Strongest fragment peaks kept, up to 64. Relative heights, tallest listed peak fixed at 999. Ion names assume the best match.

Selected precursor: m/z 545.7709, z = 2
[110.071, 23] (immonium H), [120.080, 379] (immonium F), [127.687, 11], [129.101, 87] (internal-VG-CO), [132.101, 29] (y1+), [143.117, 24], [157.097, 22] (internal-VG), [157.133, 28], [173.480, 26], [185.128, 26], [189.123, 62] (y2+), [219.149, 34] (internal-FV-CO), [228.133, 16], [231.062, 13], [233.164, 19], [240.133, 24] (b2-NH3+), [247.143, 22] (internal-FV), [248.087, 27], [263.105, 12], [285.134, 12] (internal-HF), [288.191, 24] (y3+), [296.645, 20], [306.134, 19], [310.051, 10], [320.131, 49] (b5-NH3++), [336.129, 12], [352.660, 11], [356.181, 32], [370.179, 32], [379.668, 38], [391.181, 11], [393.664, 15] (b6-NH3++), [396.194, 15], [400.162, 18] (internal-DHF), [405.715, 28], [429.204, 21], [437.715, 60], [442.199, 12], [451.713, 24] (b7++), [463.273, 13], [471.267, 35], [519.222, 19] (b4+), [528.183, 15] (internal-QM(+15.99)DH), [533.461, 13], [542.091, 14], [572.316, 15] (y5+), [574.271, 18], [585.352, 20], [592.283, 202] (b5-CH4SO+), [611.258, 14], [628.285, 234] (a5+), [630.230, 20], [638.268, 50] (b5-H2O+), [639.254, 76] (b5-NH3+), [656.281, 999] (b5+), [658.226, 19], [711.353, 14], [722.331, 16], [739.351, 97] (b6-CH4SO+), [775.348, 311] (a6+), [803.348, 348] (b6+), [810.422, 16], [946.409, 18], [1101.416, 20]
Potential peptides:
  KQM(+15.99)DHFVGL 99%
Mods: oxidation on M3; Elemental formula: C48H75N13O14S; Precursor mass error: -0.4 ppm; Share of listed intensity explained: 80%; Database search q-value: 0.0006; Protein's organism: Homo sapiens

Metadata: Sample organism: Homo sapiens. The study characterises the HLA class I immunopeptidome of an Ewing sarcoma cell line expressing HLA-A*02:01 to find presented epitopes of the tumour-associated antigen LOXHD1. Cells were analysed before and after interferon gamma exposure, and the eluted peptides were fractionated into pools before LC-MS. Digestion enzyme: none used. Data acquired on Orbitrap Fusion.